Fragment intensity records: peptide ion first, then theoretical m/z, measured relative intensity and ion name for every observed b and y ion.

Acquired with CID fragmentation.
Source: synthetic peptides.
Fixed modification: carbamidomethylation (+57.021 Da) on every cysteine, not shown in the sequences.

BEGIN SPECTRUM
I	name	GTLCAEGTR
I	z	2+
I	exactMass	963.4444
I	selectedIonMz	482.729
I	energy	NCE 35
#m/z	Intensity	Ion
159.076	0.03	b2
175.119	0.14	y1
272.160	0.08	b3
276.167	0.14	y2
333.188	0.36	y3
347.153	0.17	y6++
403.695	1.00	y7++
432.191	0.33	b4
454.219	0.11	y8++
462.231	0.64	y4
503.228	0.19	b5
533.268	0.72	y5
632.271	0.14	b6
689.292	0.08	b7
693.298	0.89	y6
790.340	0.06	b8
806.383	0.14	y7
END SPECTRUM

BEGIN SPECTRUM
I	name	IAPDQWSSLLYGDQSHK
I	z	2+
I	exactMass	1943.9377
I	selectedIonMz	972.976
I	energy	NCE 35
#m/z	Intensity	Ion
499.262	0.04	y4
525.267	0.01	b5
614.289	0.03	y5
671.311	0.12	y6
711.346	0.03	b6
774.876	0.08	y13++
798.378	0.01	b7
834.374	0.17	y7
880.916	1.00	y15++
885.410	0.01	b8
899.923	0.04	b16++
916.434	0.09	y16++
947.458	0.12	y8
998.494	0.03	b9
1060.542	0.04	y9
1111.578	0.04	b10
1147.574	0.06	y10
1234.606	0.11	y11
1274.642	0.04	b11
1420.686	0.04	y12
1446.690	0.03	b13
END SPECTRUM

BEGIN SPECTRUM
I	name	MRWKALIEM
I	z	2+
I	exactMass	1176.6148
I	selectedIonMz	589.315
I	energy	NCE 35
#m/z	Intensity	Ion
279.101	0.11	y2
288.149	0.12	b2
337.184	0.01	b5++
392.185	0.14	y3
393.726	0.11	b6++
445.744	0.02	y7++
450.268	0.35	b7++
474.228	0.07	b3
505.269	0.02	y4
514.789	0.65	b8++
523.794	0.47	y8++
576.306	0.03	y5
602.323	0.31	b4
673.360	0.19	b5
704.401	0.03	y6
786.444	0.55	b6
890.480	0.08	y7
899.528	1.00	b7
1028.571	0.07	b8
1046.582	0.04	y8
END SPECTRUM

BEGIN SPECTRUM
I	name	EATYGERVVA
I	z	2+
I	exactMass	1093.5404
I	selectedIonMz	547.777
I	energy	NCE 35
#m/z	Intensity	Ion
189.123	0.07	y2
201.087	0.05	b2
288.192	0.02	y3
302.135	0.03	b3
315.682	0.01	y6++
397.214	0.03	y7++
444.293	0.34	y4
447.738	0.20	y8++
453.719	0.29	b8++
465.198	0.06	b4
503.254	1.00	b9++
522.219	0.03	b5
573.336	0.07	y5
630.357	0.27	y6
651.262	0.02	b6
793.420	0.12	y7
807.363	0.03	b7
894.468	0.11	y8
906.432	0.28	b8
END SPECTRUM